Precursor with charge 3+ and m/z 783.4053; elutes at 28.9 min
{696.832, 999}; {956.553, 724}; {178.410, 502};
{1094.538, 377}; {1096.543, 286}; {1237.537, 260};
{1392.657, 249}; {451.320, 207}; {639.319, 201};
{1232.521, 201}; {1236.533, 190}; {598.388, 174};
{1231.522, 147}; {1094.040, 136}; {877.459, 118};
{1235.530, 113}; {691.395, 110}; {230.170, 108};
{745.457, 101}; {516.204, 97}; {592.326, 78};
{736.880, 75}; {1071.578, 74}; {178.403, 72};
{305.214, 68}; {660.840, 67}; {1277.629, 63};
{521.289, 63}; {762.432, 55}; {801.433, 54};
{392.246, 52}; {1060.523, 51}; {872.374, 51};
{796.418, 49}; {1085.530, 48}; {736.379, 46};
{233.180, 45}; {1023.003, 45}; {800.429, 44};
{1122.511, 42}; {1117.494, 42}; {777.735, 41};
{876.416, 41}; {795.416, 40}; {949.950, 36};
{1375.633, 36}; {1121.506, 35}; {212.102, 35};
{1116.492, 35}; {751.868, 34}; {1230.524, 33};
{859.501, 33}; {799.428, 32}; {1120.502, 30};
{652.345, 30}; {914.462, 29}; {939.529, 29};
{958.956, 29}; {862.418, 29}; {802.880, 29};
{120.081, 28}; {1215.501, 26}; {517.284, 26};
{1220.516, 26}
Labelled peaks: 696.832 b10^2 | 956.553 y5 | 1392.657 b10 | 451.320 y1 | 639.319 b9^2 | 598.388 y2 | 877.459 b6 | 691.395 b4 | 745.457 y3 | 516.204 internal-DRED | 592.326 b3 | 736.880 y9^2 isotope | 1071.578 y6 | 305.214 tag ion | 1277.629 b9 | 521.289 b2 | 762.432 b5 | 392.246 b1 | 736.379 y9^2 | 777.735 p-17^3 | 1375.633 b10-17 | 212.102 internal-PN | 859.501 y4 | 914.462 y13^2 | 939.529 y5-17 | 120.081 immonium F | 517.284 b7^2
Suggested sequence: [TMTpro]-SEAVADREDDPNFFK[TMTpro]
Probability correct: 0.99
Alternatives: none
Modified residues: a TMTpro tag on the N-terminus and a TMTpro tag on K15
Theoretical neutral mass: 2347.1941 Da
Error: -0.0 ppm
Cleavages seen: 13 of 14
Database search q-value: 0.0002
Protein: Glutamate dehydrogenase 1, mitochondrial (GLUD1, P00367)
Residues: 54-68
Order not shown by the fragments: E8-D9

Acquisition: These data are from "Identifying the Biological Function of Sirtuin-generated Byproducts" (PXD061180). Organism of origin: Homo sapiens. Sample details: strain: HCT116; material: cell lysate; extract: soluble fraction after 48-58 °C heat gradient; multiplexed treatments: water control, O-acetyl-ADP-ribose, ADP-ribose, nicotinamide, NAD, AMP (1 mM each). The protease here was trypsin. Mass spectrometer Orbitrap Fusion Lumos, fragmentation HCD.